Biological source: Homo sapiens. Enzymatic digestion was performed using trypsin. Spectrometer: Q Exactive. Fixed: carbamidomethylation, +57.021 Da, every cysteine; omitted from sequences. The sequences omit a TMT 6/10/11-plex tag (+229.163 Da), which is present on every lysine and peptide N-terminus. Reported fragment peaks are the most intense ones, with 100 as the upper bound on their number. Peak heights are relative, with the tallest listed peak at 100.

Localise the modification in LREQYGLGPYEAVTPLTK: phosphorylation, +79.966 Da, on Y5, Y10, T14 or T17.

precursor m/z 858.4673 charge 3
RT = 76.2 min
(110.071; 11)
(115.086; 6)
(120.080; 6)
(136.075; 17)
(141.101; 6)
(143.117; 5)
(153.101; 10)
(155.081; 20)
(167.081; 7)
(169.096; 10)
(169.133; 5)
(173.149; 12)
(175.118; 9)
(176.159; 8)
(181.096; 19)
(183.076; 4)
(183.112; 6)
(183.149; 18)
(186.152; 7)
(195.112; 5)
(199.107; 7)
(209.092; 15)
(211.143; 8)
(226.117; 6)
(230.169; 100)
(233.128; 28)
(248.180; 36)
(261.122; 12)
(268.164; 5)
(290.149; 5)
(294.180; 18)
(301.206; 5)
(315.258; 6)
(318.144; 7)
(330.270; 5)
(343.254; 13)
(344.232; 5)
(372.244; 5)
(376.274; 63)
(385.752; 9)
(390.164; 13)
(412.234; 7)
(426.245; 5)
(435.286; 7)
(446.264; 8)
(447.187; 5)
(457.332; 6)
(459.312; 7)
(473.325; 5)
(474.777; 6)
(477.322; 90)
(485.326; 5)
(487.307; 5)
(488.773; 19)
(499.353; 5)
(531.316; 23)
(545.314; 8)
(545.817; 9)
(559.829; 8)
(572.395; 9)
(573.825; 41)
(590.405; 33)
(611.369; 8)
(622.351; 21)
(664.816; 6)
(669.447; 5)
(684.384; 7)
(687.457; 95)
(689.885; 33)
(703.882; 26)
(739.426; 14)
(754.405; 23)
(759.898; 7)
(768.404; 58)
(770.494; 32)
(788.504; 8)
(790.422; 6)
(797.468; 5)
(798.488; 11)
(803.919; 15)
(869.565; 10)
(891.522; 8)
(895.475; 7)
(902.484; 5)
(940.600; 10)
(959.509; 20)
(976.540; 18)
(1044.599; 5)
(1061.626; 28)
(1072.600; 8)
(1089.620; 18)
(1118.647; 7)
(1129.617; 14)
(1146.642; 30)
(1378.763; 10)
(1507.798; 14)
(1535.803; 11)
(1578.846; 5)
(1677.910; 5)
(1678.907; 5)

There is a fit between y(2) at 477.322, y(3) at 590.405 and y(4) at 687.457 and T14, and none between y(2) at 477.322, y(3) at 590.405 and y(4) at 687.457 and T17. b(10)^2 at 703.882, b(11)^2 at 768.404 and b(12)^2 at 803.919 will fit T14 but will not fit Y10. The evidence from b(8)^2 at 573.825, b(11)^2 at 768.404 and b(8) at 1146.642 fits T14 and not Y5. The modification is placed on T14, which gives LREQYGLGPYEAVT(+79.97)PLTK.

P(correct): 99%
Annotation: immonium Y 136.075 | int. GP 155.081 | int. PL-CO 183.149 | int. PL 211.143 | intact tag 230.169 | int. PY-CO 233.128 | int. PY 261.122 | int. LGP 268.164 | a(1) 315.258 | int. GPY 318.144 | b(1) 343.254 | y(4)^2 344.232 | y(1) 376.274 | y(5)-H3PO4^2 385.752 | int. PYE 390.164 | y(6)-H3PO4^2 435.286 | int. GPYE 447.187 | y(2)-H2O 459.312 | y(2) 477.322 | b(6)^2 488.773 | b(2) 499.353 | b(7)^2 545.314 | b(7)^2 iso1 545.817 | y(3)-H2O 572.395 | b(8)^2 573.825 | y(3) 590.405 | b(3)-NH3 611.369 | b(9)^2 622.351 | y(4)-H2O 669.447 | y(4) 687.457 | b(10)^2 703.882 | b(4)-NH3 739.426 | b(11)^2 768.404 | y(5)-H3PO4 770.494 | y(12)-H2O^2 790.422 | b(12)^2 803.919 | y(6)-H3PO4 869.565 | b(5)-NH3 902.484 | y(7)-H3PO4 940.600 | b(6)-NH3 959.509 | b(6) 976.540 | a(7) 1061.626 | b(7)-NH3 1072.600 | b(7) 1089.620 | a(8) 1118.647 | b(8)-NH3 1129.617 | b(8) 1146.642 | a(11) 1507.798 | b(11) 1535.803